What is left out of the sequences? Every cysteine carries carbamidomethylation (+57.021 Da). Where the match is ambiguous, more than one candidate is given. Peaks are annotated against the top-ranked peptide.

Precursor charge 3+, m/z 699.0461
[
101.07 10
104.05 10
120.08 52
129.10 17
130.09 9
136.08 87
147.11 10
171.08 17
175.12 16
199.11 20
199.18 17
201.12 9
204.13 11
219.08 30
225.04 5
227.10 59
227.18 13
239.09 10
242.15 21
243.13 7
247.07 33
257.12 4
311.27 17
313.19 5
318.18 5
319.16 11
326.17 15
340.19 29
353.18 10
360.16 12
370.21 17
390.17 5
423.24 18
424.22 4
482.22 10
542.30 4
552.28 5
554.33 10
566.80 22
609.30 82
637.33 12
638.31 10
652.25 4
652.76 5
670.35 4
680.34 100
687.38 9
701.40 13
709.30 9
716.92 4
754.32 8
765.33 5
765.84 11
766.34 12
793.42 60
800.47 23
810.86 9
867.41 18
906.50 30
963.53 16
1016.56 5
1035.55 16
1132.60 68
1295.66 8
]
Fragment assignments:
175.12 y1 +R
423.24 y3 +FT
552.28 y4 +E
609.30 y5 +G
680.34 y6 +A
793.42 y7 +L
906.50 y8 +L
1035.55 y9 +E
1132.60 y10 +P
566.80 y10²⁺
1295.66 y11 +Y
242.15 b2 +IQ
370.21 b3 +Q
554.33 b5 +LA
701.40 b6 +F
800.47 b7 +V
963.53 b8 +Y
353.18 b3-NH3
199.11 PE-CO internal
199.18 LL-CO internal
227.10 PE internal
227.18 LL internal
243.13 EL internal
257.12 QQ internal
313.19 QLA internal
318.18 AFV internal
340.19 PEL internal
390.17 YPE internal
101.07 immonium Q
120.08 immonium F
136.08 immonium Y
Peptide matches:
  IQQLAFVYPELLAGEFTR	99%
PTMs: none
Molecular formula: C99H151N23O27
Precursor mass error: +0.7 ppm
Cleavages seen: 14 of 17
Residues whose order the peaks leave open: I1-Q2, L4-A5, F16-T17

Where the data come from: Sample organism: Homo sapiens. Sample conditions: material: kidney tissue; method: LC-MS/MS, Q Exactive HF. Proteolytic enzyme: trypsin. MS/MS fragmentation: HCD.